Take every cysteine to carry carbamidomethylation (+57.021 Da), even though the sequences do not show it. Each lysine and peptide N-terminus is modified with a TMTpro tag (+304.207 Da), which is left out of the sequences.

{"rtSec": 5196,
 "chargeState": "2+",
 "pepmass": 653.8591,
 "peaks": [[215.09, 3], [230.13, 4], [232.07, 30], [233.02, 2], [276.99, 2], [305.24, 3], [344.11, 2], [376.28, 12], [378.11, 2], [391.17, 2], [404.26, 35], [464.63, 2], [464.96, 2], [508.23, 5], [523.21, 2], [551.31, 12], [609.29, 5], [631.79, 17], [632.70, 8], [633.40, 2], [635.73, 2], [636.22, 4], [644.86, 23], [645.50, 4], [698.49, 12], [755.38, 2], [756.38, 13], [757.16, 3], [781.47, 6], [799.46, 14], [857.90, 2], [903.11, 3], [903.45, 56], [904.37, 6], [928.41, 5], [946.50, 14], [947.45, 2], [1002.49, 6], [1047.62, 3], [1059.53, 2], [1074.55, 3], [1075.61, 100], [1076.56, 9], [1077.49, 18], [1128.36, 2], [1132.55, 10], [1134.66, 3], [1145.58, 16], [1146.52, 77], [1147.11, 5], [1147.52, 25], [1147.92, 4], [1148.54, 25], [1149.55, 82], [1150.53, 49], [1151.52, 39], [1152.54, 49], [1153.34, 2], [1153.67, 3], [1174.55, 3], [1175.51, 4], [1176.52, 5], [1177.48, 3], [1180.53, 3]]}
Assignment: VFFTFEGR
Estimated probability: 0.99
Mods: only the fixed ones; Molecular formula: C57[13C]7H92N12[15N]2O15; Monoisotopic mass: 1305.7042 Da; Bond coverage: 7 of 7; Organism: Streptomyces formicae
Peak annotations:
| m/z | ion |
|---|---|
| 232.07 | y2+ +GR |
| 508.23 | y4+ +FE |
| 609.29 | y5+ +T |
| 305.24 | y5++ |
| 756.38 | y6+ +F |
| 903.45 | y7+ +F |
| 404.26 | b1+ +V |
| 551.31 | b2+ +F |
| 698.49 | b3+ +F |
| 799.46 | b4+ +T |
| 946.50 | b5+ +F |
| 1075.61 | b6+ +E |
| 1132.55 | b7+ +G |
| 215.09 | y2-NH3+ |
| 344.11 | y3-NH3+ |
| 781.47 | b4-H2O+ |
| 376.28 | a1+ |
| 1047.62 | a6+ |
| 644.86 | p-H2O++ |
| 904.37 | y7+ isotope |
| 947.45 | b5+ isotope |
| 1076.56 | b6+ isotope |

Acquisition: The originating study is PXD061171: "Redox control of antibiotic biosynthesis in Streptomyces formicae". Organism of origin: Streptomyces formicae. Recorded for this sample: material: whole-cell biomass; medium: SFM agar; time: 5 days growth. The proteins had been digested by trypsin. Which instrument and fragmentation? Orbitrap Eclipse and CID. Fragments were measured at unit resolution, so match them within 0.5 m/z.